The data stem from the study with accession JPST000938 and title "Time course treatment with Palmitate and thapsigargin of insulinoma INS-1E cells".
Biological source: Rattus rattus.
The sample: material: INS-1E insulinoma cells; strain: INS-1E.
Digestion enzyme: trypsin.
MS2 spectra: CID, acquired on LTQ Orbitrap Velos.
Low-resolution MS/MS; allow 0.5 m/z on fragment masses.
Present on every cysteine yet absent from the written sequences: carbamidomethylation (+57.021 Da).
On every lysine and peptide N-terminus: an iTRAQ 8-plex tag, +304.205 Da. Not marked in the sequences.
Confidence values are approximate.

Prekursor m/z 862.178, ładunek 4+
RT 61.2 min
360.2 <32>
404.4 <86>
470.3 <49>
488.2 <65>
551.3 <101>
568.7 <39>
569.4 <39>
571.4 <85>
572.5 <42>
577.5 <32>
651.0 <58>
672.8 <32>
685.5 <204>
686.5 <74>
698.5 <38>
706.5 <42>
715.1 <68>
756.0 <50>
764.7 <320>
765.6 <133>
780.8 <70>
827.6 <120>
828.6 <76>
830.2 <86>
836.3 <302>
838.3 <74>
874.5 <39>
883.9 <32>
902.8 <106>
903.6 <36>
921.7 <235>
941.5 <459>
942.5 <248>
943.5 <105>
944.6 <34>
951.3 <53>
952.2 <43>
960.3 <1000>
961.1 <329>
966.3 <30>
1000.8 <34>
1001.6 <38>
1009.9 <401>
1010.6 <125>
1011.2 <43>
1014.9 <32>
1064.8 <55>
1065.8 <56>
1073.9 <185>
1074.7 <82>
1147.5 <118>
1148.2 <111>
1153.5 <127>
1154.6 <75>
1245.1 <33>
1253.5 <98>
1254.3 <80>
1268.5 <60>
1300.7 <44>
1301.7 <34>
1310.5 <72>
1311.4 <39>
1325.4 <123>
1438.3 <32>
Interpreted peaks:
  404.4 b1
  551.3 b2
  571.4 y5
  572.5 y5 13C
  685.5 y6
  686.5 y6 13C
  698.5 b3
  827.6 b4
  828.6 b4 13C
  902.8 y15++
  941.5 b5
  942.5 b5 13C
  960.3 y16++
  1009.9 y17++
  1010.6 a6
  1073.9 y18++
  1147.5 y19++
  1153.5 b7
  1154.6 b7 13C
  1253.5 y21++
  1300.7 b8
  1301.7 b8 13C
  1438.3 b21++
Leading candidate: VM[Oxidation]FENPDFQVDEDSEEFRLLNPLVSR - 99%
Intensity explained: 54%
Bond coverage: 12 of 25
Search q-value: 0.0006
Observed mass: 3444.683 Da
Order not fixed by the main ion series: P6-D7, E12-L20, P22-R26